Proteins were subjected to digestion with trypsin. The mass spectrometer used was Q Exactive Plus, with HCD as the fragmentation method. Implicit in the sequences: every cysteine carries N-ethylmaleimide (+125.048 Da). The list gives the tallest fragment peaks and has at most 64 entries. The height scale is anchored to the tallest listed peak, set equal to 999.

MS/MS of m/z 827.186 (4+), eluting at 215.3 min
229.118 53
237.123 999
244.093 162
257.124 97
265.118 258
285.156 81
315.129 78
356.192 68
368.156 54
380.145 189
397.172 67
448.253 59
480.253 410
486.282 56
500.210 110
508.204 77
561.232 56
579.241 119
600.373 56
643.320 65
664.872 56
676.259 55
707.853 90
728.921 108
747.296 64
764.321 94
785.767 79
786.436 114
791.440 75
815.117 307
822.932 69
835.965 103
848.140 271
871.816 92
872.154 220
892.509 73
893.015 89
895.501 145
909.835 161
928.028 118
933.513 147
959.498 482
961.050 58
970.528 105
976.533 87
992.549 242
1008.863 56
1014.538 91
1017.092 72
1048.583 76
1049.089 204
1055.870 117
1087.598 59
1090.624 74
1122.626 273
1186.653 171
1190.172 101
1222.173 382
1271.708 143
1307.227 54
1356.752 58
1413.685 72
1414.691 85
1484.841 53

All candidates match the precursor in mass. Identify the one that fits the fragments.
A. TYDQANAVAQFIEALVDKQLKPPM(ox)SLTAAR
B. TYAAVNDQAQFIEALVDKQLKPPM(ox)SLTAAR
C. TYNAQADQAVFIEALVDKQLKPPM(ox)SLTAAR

TYDQANAVAQFIEALVDKQLKPPM(ox)SLTAAR, labeled A. Matched b and y fragment ions: 29 for A, 19 for B and 19 for C.

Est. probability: 99%
Identified fragments: 237.123 a2; 959.498 y9; 480.253 y9 2+; 1222.173 y22 2+; 815.117 y22 3+; 1122.626 y20 2+; 848.140 y23 3+; 265.118 b2; 992.549 y18 2+; 872.154 y24 3+ isotope; 1049.089 y19 2+; 380.145 b3; 1186.653 y21 2+; 244.093 int. DQ; 909.835 y25 3+; 933.513 y26 3+; 895.501 y9-CH4SO; 1271.708 y23 2+; 579.241 b5; 928.028 y17 2+; 786.436 y14 2+; 728.921 y13 2+; 835.965 y15 2+; 1190.172 y22-CH4SO 2+; 257.124 int. ANA; 764.321 b7; 871.816 y24 3+; 1014.538 y28 3+; 893.015 y16 2+ isotope; 285.156 int. NAV; 315.129 int. DQA; 508.204 b4; 791.440 y21 3+; 1090.624 y20-CH4SO 2+; 892.509 y16 2+; 1017.092 y19-CH4SO 2+; 822.932 parent-NH3 4+; 356.192 int. ANAV; 747.296 b7-NH3; 448.253 y9-CH4SO 2+; 1087.598 y10; 664.872 y12 2+; 486.282 y13 3+; 561.232 b5-H2O; 676.259 b6-NH3; 1307.227 y24 2+